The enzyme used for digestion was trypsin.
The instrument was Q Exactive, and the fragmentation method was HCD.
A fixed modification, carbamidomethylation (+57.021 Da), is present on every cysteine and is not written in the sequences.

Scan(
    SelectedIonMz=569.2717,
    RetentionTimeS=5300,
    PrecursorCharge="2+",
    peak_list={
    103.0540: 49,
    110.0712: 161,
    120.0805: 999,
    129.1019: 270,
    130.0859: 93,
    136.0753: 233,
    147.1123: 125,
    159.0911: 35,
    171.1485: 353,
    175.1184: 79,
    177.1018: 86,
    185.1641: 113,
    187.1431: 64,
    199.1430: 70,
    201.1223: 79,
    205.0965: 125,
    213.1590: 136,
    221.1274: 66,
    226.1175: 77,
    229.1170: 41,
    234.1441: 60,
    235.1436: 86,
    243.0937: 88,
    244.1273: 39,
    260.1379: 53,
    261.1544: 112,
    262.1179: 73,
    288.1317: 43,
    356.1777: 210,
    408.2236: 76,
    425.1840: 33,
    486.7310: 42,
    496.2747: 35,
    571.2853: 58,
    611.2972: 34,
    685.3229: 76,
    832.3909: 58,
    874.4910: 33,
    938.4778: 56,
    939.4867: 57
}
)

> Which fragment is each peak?
- y1+ +K, 147.11
- y2+ +N, 261.15
- y3+ +F, 408.22
- y4+ +Y, 571.29
- y5+ +N, 685.32
- y6+ +F, 832.39
- b2+ +FG, 205.10
- y1-H2O+, 129.10
- y1-NH3+, 130.09
- y2-NH3+, 244.13
- y8-H2O++, 486.73
- b3-H2O+, 288.13
- a2+, 177.10
- int(FN), 262.12
- Imm-F, 120.08
- Imm-Y, 136.08

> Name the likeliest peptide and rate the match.
FGTFNYFNK
Assignment confidence: very strong, 99%

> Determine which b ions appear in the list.
b2.

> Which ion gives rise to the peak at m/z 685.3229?
m/z 685.3229 is identified as y5+, representing the last 5 residues (NYFNK), charge 1+.